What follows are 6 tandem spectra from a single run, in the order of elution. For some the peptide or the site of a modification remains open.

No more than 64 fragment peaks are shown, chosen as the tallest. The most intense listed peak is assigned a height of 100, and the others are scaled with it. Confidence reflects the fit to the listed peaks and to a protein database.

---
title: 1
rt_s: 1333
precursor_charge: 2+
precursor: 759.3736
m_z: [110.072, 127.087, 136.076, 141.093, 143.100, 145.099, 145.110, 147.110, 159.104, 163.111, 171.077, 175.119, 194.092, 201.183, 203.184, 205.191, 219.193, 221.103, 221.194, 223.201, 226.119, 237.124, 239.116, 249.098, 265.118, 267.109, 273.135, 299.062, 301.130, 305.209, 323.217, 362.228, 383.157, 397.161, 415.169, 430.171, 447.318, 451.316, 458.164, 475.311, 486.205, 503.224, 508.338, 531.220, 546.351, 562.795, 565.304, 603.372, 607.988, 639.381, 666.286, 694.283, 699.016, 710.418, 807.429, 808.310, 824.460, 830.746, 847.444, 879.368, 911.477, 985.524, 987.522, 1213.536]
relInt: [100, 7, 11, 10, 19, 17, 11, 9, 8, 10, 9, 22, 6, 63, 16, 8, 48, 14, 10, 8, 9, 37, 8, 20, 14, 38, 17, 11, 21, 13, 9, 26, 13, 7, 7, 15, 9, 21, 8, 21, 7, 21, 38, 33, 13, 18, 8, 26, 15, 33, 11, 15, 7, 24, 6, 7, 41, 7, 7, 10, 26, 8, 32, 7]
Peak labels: 451.316 y1 +K[iTRAQ8plex]; 508.338 y2 +G; 639.381 y3 +M; 710.418 y4 +A; 824.460 y5 +N; 987.522 y6 +Y; 562.795 y7^2 +H; 265.118 b2 +TY; 531.220 b4 +EH; 694.283 b5 +Y; 879.368 b7 +NA; 807.429 y5-NH3; 237.124 a2; 503.224 a4; 666.286 a5; 415.169 HYN internal; 430.171 YEH internal; 110.072 immonium H; 136.076 immonium Y
ID: TYEHYNAMGK[iTRAQ8plex] (99%)

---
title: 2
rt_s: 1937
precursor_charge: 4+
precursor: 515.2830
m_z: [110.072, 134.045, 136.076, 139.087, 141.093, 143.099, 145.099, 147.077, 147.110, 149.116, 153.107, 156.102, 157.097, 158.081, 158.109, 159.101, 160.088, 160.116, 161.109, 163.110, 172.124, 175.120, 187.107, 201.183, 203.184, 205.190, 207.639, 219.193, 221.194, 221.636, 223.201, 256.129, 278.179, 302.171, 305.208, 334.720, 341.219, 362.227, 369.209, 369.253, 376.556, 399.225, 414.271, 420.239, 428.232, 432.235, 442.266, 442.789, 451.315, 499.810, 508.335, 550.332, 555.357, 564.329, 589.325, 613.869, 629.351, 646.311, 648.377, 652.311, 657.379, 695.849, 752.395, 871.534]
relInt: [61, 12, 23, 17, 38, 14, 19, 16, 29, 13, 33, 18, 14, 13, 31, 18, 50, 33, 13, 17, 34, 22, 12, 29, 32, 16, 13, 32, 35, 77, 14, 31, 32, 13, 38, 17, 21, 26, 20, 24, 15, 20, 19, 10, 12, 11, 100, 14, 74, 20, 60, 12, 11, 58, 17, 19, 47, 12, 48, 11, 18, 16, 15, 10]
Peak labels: 451.315 y1 +K[iTRAQ8plex]; 508.335 y2 +G; 646.311 y9^2; 695.849 y10^2 +V; 752.395 y11^2 +L; 442.266 b1 +[iTRAQ8plex]-H; 221.636 b1^2; 555.357 b2 +I; 278.179 b2^2; 334.720 b3^2 +L; 414.271 a1; 110.072 immonium H; 305.208 whole tag
ID: [iTRAQ8plex]-HILVDTEDTTVGK[iTRAQ8plex] with a sodium ion in place of a proton (+21.982 Da) (unlocalised) (90%)

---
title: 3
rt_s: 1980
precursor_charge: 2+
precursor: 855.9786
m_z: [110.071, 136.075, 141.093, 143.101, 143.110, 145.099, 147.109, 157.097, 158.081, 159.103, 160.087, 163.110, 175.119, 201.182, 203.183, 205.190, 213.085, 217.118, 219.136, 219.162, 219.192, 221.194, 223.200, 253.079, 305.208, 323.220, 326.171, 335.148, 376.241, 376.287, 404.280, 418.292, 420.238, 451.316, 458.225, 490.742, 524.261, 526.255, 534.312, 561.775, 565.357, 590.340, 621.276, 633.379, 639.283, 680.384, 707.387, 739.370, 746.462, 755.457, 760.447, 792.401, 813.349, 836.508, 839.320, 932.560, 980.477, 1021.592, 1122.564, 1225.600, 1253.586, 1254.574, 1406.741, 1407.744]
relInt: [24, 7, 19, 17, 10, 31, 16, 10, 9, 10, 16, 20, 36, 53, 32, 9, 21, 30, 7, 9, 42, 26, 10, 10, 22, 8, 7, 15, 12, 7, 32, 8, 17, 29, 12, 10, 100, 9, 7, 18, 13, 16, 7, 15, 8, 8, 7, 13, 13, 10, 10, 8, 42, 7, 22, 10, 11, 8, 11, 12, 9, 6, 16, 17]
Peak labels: 451.316 y1 +K[iTRAQ8plex]; 565.357 y2 +N; 680.384 y3 +N[Deamidated]; 404.280 b1 +[iTRAQ8plex]-V; 590.340 b3 +GQ[Deamidated]; 760.447 b5 +LG; 376.287 a1; 305.208 whole tag
ID: [iTRAQ8plex]-VGQ[Deamidated]LGVGDN[Deamidated]NK[iTRAQ8plex] (70%)

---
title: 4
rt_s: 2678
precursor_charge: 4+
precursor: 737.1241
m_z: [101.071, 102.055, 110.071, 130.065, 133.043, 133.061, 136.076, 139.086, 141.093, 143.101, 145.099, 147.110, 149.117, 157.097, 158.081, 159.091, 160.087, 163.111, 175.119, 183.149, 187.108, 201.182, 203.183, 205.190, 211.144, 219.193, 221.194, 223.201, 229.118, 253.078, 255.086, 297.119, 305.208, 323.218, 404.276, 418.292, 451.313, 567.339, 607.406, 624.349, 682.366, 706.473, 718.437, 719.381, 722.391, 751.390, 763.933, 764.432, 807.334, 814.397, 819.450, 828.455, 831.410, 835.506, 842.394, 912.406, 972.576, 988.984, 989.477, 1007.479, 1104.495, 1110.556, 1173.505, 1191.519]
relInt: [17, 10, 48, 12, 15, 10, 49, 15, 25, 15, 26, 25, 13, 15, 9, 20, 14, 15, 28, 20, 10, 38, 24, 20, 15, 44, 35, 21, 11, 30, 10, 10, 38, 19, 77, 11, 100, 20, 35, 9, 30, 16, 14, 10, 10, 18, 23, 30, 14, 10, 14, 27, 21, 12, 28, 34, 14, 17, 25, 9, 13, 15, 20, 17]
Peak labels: 451.313 y1 +K[iTRAQ8plex]; 607.406 y3 +GV; 706.473 y4 +V; 835.506 y5 +E; 972.576 y6 +H; 763.933 y11^2; 828.455 y12^2 +E; 404.276 b1 +[iTRAQ8plex]-V; 567.339 b2 +Y; 682.366 b3 +D; 842.394 b4 +C[Carbamidomethyl]; 989.477 b5 +F; 1104.495 b6 +N[Deamidated]; 1191.519 b7 +S; 819.450 y12-H2O^2; 1173.505 b7-H2O; 814.397 a4; 157.097 VG internal; 187.108 SV internal; 229.118 VE internal; 101.071 immonium Q; 102.055 immonium E; 110.071 immonium H; 133.043 immonium C(cam); 136.076 immonium Y; 764.432 y11^2 isotope
ID: [iTRAQ8plex]-VYDC[Carbamidomethyl]FN[Deamidated]SVEGQQLQHEVGVK[iTRAQ8plex] (98%)

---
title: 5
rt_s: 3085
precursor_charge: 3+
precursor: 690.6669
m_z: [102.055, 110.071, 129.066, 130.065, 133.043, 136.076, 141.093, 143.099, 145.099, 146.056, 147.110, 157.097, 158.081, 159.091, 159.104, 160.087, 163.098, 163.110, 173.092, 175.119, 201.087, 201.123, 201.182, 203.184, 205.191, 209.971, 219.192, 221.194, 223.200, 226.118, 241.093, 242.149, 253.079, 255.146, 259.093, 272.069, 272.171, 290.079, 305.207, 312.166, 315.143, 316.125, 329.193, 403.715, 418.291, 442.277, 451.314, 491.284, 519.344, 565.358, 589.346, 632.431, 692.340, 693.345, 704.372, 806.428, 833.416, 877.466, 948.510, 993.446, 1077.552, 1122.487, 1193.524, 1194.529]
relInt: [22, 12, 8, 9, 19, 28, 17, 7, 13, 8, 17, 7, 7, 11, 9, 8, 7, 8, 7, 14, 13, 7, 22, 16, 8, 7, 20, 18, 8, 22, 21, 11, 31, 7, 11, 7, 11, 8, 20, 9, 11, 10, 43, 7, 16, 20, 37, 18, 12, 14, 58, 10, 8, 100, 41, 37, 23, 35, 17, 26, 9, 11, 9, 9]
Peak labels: 175.119 y1 +R; 272.171 y2 +P; 329.193 y3 +G; 442.277 y4 +L; 589.346 y5 +F; 704.372 y6 +N[Deamidated]; 833.416 y7 +E; 993.446 y8 +C[Carbamidomethyl]; 1122.487 y9 +E; 1193.524 y10 +A; 693.345 b3 +[iTRAQ8plex]-WSD; 806.428 b4 +I; 877.466 b5 +A; 948.510 b6 +A; 1077.552 b7 +E; 255.146 y2-NH3; 312.166 y3-NH3; 173.092 AE-CO internal; 201.087 AE internal; 272.069 EC[Carbamidomethyl]-H2O internal; 290.079 EC[Carbamidomethyl] internal; 102.055 immonium E; 133.043 immonium C(cam); 159.091 immonium W; 1194.529 y10 isotope
ID: [iTRAQ8plex]-WSDIAAEC[Carbamidomethyl]EN[Deamidated]FLGPR (99%)

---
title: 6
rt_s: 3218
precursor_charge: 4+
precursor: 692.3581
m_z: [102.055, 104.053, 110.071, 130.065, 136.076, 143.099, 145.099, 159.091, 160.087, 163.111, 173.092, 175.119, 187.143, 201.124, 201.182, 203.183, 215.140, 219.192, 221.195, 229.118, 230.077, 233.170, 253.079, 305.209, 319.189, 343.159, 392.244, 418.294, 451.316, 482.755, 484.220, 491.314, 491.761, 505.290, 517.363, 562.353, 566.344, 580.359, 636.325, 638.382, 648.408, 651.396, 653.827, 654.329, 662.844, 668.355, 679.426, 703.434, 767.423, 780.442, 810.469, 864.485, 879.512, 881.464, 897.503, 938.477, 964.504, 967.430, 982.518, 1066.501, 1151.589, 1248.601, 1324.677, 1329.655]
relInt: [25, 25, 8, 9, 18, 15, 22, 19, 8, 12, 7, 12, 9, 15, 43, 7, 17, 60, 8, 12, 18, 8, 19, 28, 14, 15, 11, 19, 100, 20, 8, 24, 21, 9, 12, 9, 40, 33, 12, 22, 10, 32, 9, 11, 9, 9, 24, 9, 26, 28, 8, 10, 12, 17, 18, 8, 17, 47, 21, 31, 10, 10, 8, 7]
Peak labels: 451.316 y1 +K[iTRAQ8plex]; 580.359 y2 +E; 651.396 y3 +A; 780.442 y4 +E; 879.512 y5 +V; 1329.655 y9; 392.244 b1 +[iTRAQ8plex]-S; 491.314 b2 +V; 638.382 b3 +F; 767.423 b4 +E; 881.464 b5 +N; 982.518 b6 +T; 1324.677 b9 +IND; 562.353 y2-H2O; 964.504 b6-H2O; 343.159 IND internal; 102.055 immonium E; 104.053 immonium M
ID: [iTRAQ8plex]-SVFENTINDIN[Deamidated]GMFVEAEK[iTRAQ8plex] (85%)

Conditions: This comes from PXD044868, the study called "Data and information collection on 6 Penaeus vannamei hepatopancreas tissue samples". Species: Penaeus vannamei. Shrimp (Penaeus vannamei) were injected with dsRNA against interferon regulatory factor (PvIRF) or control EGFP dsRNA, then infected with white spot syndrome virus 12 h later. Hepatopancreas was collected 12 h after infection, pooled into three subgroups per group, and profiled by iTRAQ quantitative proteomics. enzyme=trypsin. Spectra from Q Exactive HF.